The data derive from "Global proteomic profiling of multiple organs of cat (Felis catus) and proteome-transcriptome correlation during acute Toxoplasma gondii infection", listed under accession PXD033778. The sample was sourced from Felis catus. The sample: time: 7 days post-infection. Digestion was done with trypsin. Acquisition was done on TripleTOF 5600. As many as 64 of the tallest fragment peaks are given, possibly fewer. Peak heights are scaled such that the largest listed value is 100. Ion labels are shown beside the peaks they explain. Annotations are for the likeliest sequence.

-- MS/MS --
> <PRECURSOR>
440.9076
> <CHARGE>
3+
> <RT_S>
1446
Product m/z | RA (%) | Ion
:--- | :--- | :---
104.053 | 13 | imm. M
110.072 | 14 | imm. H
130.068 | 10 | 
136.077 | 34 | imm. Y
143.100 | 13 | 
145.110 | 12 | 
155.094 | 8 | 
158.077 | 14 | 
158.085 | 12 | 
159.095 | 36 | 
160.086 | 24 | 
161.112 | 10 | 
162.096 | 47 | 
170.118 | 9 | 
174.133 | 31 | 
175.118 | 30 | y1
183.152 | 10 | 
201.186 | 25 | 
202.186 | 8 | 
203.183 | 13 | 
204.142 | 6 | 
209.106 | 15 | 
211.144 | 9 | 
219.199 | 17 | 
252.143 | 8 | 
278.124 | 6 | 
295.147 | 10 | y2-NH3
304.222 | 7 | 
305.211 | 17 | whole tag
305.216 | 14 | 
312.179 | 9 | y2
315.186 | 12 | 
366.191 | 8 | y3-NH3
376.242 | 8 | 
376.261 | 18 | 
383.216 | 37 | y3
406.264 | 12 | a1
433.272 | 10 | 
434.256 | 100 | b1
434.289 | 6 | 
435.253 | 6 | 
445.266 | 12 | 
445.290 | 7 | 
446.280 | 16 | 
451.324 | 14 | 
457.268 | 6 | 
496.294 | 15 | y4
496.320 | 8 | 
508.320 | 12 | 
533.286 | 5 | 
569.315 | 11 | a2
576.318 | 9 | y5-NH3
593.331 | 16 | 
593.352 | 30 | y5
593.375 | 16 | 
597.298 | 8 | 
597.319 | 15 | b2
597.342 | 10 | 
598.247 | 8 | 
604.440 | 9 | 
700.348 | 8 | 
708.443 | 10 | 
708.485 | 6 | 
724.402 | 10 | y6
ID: (itraq8)-EYMPLAHR, probability 90%
Calculated mass: 1319.6963 Da
Precursor mass error: +3.5 ppm
Share of listed intensity explained: 39%
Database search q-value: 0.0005
Protein match: Indoleamine 2,3-dioxygenase 1 (IDO1, A0ABI7ZWV3)
Species: Felis catus
Observed mass: 1319.701 Da
Order not fixed by the main ion series: none